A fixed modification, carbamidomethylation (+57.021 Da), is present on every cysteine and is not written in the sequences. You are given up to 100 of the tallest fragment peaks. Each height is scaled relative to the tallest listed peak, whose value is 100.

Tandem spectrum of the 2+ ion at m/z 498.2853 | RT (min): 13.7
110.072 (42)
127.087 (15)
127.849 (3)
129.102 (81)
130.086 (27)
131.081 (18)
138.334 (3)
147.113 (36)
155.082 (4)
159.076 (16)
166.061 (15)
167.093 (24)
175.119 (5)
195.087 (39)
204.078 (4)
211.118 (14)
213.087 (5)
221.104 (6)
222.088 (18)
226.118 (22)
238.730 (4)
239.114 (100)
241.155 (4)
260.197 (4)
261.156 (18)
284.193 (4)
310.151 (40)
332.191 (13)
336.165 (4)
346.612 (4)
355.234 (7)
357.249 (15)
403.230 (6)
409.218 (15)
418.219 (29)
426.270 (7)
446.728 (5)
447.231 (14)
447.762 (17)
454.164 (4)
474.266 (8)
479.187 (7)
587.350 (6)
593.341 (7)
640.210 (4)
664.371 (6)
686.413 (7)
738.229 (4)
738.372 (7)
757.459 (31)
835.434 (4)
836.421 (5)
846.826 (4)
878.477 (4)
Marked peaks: y1+ (147.11); y2+ (261.16); y3+ (332.19); y4+ (403.23); y5+ (474.27); y6+ (587.35); y7+ (686.41); y8+ (757.46); y9++ (447.76); b2+ (239.11); b3+ (310.15); b4+ (409.22); b6+ (593.34); b7+ (664.37); y1-H2O+ (129.10); y1-NH3+ (130.09); b2-H2O+ (221.10); a2+ (211.12); internal-AVLA (355.23); imm. H (110.07)
Top hit: THAVLAAANK (prob. 0.99)
Chemical formula: C43H74N14O13; Monoisotopic mass: 994.5560 Da; Error: +0.1 ppm; Matched intensity: 60%; Backbone bonds with an ion: 9 of 9; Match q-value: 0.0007; Taxon: Oryza sativa; Measured neutral mass: 994.556 Da; Order not shown by the fragments: none

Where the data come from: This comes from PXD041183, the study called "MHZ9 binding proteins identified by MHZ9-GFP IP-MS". This sample is of Oryza sativa origin. Digestion: trypsin. These spectra were measured on Q Exactive.